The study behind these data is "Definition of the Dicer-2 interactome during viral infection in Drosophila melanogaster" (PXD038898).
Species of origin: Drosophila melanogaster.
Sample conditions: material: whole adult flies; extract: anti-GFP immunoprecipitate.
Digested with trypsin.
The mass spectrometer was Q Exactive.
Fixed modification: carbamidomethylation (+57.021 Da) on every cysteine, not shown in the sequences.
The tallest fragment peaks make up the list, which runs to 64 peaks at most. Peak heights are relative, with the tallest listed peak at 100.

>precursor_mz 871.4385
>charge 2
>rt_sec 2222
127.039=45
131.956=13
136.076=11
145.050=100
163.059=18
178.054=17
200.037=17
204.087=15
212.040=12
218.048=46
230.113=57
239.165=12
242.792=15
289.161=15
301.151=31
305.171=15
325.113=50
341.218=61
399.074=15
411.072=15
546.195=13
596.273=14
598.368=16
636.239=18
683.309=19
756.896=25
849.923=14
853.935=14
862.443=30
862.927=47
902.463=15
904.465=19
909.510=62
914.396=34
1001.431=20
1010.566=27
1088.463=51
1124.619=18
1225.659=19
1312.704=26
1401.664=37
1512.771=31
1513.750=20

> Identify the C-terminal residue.
Lysine (K).

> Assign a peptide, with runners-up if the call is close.
TQAESTNTPVDRTPPK - very strong, 99%

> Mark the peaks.
341.218,y3 +PPK
598.368,y5 +RT
909.510,y8 +PVD
1010.566,y9 +T
1124.619,y10 +N
1225.659,y11 +T
1312.704,y12 +S
1512.771,y14 +AE
756.896,y14²⁺
230.113,b2 +TQ
301.151,b3 +A
1401.664,b13
862.443,prec-H2O²⁺
862.927,prec-NH3²⁺
Likely co-fragmented peptide: GSSSGGGYSSGSSSYGSGGR (2+), giving y3 289.161, y7 683.309, y10 914.396, y11 1001.431, y12 1088.463